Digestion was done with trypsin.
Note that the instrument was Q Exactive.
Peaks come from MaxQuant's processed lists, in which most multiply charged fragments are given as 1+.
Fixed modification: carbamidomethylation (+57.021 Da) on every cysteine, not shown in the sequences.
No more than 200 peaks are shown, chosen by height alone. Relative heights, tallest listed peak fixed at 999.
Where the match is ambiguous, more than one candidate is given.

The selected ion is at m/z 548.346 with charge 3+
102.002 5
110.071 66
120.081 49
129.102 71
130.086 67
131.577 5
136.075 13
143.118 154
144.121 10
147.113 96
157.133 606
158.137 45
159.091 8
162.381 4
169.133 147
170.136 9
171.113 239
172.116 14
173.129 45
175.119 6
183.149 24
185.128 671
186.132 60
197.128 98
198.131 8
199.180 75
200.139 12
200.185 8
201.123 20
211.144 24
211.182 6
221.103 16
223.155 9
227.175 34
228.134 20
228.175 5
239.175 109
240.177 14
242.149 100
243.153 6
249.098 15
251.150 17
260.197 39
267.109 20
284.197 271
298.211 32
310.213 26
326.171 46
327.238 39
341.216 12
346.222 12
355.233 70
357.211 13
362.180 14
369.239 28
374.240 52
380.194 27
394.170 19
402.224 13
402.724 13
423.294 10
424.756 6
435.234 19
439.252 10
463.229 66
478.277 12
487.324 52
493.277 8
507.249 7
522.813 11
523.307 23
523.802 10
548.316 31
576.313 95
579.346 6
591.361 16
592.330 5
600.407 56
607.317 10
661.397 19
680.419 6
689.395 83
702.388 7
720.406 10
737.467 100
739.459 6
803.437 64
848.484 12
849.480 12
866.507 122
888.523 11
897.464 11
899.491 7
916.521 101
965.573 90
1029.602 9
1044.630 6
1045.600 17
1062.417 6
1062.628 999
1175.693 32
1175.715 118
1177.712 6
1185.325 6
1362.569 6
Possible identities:
- LAVAILPVEHLLNLK, secure, 99%
Elemental formula: C78H135N19O19; Explained intensity: 87%; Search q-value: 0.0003; Measured neutral mass: 1642.016 Da
Annotated peaks:
m/z 110.07: imm(H)
m/z 129.10: y1-H2O
m/z 130.09: y1-NH3
m/z 143.12: int. AV-CO
m/z 144.12: int. AV-CO M+1
m/z 147.11: y1
m/z 157.13: a2
m/z 158.14: a2 M+1
m/z 169.13: int. PV-CO
m/z 170.14: int. PV-CO M+1
m/z 171.11: int. AV
m/z 172.12: int. AV M+1
m/z 183.15: int. LP-CO
m/z 185.13: b2
m/z 186.13: b2 M+1
m/z 197.13: int. PV
m/z 198.13: int. PV M+1
m/z 199.18: int. IL-CO
m/z 200.14: int. LN-CO
m/z 200.19: int. IL-CO M+1
m/z 211.14: int. LP
m/z 223.16: int. HL-CO
m/z 227.18: int. IL
m/z 228.13: int. LN
m/z 242.15: int. AVA
m/z 243.15: int. AVA M+1
m/z 249.10: int. EH-H2O
m/z 251.15: int. HL
m/z 260.20: y2
m/z 267.11: int. EH
m/z 284.20: b3
m/z 298.21: int. AIL
m/z 310.21: int. LPV
m/z 326.17: int. PVE
m/z 327.24: a4
m/z 341.22: int. LLN
m/z 355.23: b4
m/z 357.21: y3-NH3
m/z 362.18: int. EHL-H2O
m/z 369.24: y6++
m/z 374.24: y3
m/z 380.19: int. EHL
m/z 423.29: int. ILPV
m/z 424.76: y7-H2O++
m/z 439.25: int. LPVE
m/z 463.23: int. PVEH
m/z 478.28: int. HLLN
m/z 487.32: y4
m/z 493.28: int. EHLL
m/z 522.81: y9-H2O++
m/z 523.31: y9-NH3++
m/z 576.31: int. PVEHL
m/z 600.41: y5
m/z 680.42: y12++
m/z 689.40: int. PVEHLL
m/z 737.47: y6
m/z 849.48: y7-NH3
m/z 866.51: y7
m/z 965.57: y8
m/z 1045.60: y9-NH3
m/z 1062.63: y9
m/z 1175.72: y10